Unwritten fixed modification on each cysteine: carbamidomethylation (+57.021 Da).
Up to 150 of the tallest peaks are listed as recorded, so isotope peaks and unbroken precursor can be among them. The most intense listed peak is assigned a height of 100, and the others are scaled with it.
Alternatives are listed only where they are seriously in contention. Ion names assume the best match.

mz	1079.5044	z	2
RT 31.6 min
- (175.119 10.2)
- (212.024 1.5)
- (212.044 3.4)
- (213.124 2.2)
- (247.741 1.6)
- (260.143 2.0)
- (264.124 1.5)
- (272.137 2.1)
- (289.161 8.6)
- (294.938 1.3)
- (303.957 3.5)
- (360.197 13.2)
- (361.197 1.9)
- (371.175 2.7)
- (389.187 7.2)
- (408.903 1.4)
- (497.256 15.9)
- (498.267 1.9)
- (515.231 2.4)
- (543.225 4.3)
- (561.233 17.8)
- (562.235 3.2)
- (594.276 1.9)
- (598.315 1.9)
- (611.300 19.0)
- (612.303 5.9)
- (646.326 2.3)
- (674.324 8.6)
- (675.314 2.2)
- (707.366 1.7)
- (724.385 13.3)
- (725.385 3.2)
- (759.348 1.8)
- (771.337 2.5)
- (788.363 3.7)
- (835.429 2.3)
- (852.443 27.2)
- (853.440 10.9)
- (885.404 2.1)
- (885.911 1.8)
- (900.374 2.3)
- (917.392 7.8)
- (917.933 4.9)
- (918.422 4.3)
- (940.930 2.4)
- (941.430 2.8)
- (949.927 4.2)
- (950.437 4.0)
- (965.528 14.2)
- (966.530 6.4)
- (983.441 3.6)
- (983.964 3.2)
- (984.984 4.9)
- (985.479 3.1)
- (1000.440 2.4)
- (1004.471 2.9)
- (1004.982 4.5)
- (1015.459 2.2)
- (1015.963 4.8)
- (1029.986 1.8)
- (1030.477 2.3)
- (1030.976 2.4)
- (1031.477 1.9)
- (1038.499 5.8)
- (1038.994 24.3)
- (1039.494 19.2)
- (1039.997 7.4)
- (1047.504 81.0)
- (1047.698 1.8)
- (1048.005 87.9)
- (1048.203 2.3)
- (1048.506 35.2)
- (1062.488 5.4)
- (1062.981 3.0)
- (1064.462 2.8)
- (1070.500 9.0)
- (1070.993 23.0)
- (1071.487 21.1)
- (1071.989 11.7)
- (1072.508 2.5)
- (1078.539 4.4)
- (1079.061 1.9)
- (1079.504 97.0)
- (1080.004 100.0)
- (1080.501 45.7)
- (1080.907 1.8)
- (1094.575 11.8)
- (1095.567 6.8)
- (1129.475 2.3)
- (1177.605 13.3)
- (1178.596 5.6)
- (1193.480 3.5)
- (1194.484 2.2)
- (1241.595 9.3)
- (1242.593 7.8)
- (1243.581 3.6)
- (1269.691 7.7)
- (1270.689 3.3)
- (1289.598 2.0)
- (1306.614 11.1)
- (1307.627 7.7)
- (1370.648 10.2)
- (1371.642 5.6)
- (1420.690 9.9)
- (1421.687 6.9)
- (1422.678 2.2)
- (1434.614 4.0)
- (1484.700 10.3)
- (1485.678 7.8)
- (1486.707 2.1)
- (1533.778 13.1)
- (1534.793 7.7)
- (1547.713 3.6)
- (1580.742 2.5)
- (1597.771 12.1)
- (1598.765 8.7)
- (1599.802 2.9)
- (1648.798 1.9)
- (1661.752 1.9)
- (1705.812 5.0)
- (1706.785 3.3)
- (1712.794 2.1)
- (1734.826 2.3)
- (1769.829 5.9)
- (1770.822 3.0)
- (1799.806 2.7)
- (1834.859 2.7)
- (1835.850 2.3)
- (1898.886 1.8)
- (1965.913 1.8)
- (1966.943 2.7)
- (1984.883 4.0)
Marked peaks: 175.119 y1 +R; 289.161 y2 +N; 360.197 y3 +A; 497.256 y4 +H; 611.300 y5 +N; 724.385 y6 +L; 852.443 y7 +Q; 965.528 y8 +I; 1094.575 y9 +E; 1241.595 y10 +M(+15.99); 1370.648 y11 +E; 1484.700 y12 +N; 1597.771 y13 +L; 1712.794 y14 +D; 1769.829 y15 +G; 885.404 y15^2+; 1898.886 y16 +E; 949.927 y16^2+; 1015.459 y17^2+ +M; 260.143 b2 +KM; 389.187 b3 +E; 561.233 b5 +GD; 674.324 b6 +L; 788.363 b7 +N; 917.392 b8 +E; 1193.480 b10 +M(+15.99)E; 1434.614 b12 +IQ; 1547.713 b13 +L; 1661.752 b14 +N; 272.137 y2-NH3; 594.276 y5-NH3; 707.366 y6-NH3; 835.429 y7-NH3; 1177.605 y10-CH4SO; 1420.690 y12-CH4SO; 1533.778 y13-CH4SO; 1580.742 y13-NH3; 1648.798 y14-CH4SO; 1834.859 y16-CH4SO; 917.933 y16-CH4SO^2+; 940.930 y16-H2O^2+; 371.175 b3-H2O; 543.225 b5-H2O; 771.337 b7-NH3; 900.374 b8-NH3; 1000.440 b9-CH4SO; 1965.913 b17-H2O; 983.441 b17-H2O^2+; 646.326 a6; 1047.504 parent-CH4SO^2+; 1070.500 parent-H2O^2+; 1070.993 parent-NH3^2+; 1079.504 parent^2+; 361.197 y3 M+1; 562.235 b5 M+1; 612.303 y5 M+1; 725.385 y6 M+1; 853.440 y7 M+1; 885.911 y15^2+ M+1; 941.430 y16-H2O^2+ M+1; 966.530 y8 M+1; 1015.963 y17^2+ M+1; 1048.005 parent-CH4SO^2+ M+1; 1048.506 parent-CH4SO^2+ M+2; 1071.487 parent-NH3^2+ M+1; 1071.989 parent-NH3^2+ M+2; 1080.004 parent^2+ M+1; 1080.501 parent^2+ M+2; 1194.484 b10 M+1; 1242.593 y10 M+1; 1371.642 y11 M+1; 1421.687 y12-CH4SO M+1; 1534.793 y13-CH4SO M+1; 1598.765 y13 M+1; 1770.822 y15 M+1; 1835.850 y16-CH4SO M+1
ID: KMEGDLNEM(+15.99)EIQLNHANR
Match probability: 99%
Modifications: oxidation on M9; Elemental formula: C87H144N28O32S2; Theoretical neutral mass: 2156.9943 Da; Error: -0.0 ppm; Explained intensity: 80%; Backbone bonds with an ion: 17 of 17; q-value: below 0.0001; Precursor neutral mass: 2156.994 Da; Residues the ladder does not order: none

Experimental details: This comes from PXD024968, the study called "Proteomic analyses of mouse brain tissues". This sample is of Mus musculus origin. The protein sample was treated with trypsin for digestion. Acquisition details: instrument Q Exactive HF, fragmentation HCD.